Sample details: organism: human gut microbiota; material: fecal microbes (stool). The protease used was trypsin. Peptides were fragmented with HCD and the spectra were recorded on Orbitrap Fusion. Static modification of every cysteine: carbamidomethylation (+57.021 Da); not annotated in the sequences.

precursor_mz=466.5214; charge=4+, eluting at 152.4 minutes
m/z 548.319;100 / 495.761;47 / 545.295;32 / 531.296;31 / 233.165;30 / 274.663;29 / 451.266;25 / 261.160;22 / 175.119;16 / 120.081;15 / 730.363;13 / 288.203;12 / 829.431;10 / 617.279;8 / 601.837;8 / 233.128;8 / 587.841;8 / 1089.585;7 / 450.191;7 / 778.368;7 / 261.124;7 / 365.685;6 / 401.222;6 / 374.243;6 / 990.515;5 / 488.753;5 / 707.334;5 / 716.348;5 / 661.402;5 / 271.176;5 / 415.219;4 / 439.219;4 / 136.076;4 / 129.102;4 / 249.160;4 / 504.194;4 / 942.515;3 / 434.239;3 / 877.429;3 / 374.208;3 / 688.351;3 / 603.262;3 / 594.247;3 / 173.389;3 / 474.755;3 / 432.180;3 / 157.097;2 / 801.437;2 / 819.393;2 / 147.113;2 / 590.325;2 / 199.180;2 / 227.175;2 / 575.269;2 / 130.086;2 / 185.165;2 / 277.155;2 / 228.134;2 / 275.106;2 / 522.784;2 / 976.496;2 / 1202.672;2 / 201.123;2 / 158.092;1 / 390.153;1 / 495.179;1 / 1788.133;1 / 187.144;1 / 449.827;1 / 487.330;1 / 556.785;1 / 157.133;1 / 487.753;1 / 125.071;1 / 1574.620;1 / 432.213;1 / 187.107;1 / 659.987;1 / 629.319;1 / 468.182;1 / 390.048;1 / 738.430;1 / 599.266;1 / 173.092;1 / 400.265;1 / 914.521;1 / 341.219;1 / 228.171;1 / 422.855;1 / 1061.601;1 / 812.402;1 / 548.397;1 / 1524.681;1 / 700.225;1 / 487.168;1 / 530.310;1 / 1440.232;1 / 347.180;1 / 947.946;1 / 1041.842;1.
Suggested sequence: LFILNHHDVLIPYLR
How sure: 0.50
Alternative assignments: LFILNHHDVIIPYLR (confidence 0.50)
The I/L forms fit the peaks equally well.
Observed mass: 1862.056 Da
Identified fragments (best match):
548.319	y(4)
495.761	b(8)^2
545.295	b(9)^2
531.296	y(4)-NH3
233.165	a(2)
274.663	y(4)^2
451.266	y(3)
261.160	b(2)
175.119	y(1)
120.081	imm(F)
288.203	y(2)
601.837	b(10)^2
233.128	int. PY-CO
1089.585	b(9)
261.124	int. PY
374.243	b(3)
990.515	b(8)
661.402	y(5)
271.176	y(2)-NH3
136.076	imm(Y)
249.160	int. YL-CO
504.194	int. NHHD
434.239	y(3)-NH3
374.208	int. IPY
199.180	int. IL-CO
227.175	int. IL
277.155	int. YL
228.134	int. LN
1202.672	b(10)
158.092	y(1)-NH3
390.153	int. HHD
487.330	b(4)
738.430	b(6)
341.219	int. ILN
530.310	y(4)-H2O